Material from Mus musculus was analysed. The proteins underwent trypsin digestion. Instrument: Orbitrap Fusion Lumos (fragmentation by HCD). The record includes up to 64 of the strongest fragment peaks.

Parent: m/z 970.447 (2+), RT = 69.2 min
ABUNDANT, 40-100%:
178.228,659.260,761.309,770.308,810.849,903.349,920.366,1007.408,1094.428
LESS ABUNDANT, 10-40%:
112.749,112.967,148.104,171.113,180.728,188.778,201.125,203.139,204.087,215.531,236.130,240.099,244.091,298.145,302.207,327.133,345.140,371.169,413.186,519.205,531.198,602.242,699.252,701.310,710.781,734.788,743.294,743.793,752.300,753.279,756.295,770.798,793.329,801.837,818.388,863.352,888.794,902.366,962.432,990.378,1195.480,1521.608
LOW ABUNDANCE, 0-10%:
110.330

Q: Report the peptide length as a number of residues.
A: Number of residues: 18.

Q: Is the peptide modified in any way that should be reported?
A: The answer is yes: carbamidomethylation on C4.

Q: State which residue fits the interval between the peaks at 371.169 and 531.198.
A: It works out to 160.029, which fits cysteine (C) with carbamidomethylation (residue mass 160.031).

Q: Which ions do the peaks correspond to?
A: 203.139 = y2 | 240.099 = b2-NH3 | 302.207 = y3 | 327.133 = internal-TQD-H2O | 345.140 = internal-TQD | 371.169 = b3 | 531.198 = b4 | 659.260 = b5 | 699.252 = b6-NH3 | 902.366 = b8-H2O | 903.349 = b8-NH3 | 920.366 = b8 | 990.378 = b9-NH3 | 1007.408 = b9 | 1094.428 = b10 | 1195.480 = b11 | 1521.608 = b14-H2O

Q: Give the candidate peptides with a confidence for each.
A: QQNC(cam)QGGFSSTQDTVVAL (confidence 0.99)

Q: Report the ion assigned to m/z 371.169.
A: mz=371.169; ion=b3; description=the first 3 residues (QQN), charge 1+

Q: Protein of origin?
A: Alpha-2-macroglobulin (A2M, Q7SIH1, Bos taurus), residues 1278 to 1295.

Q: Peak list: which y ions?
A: y2 and y3.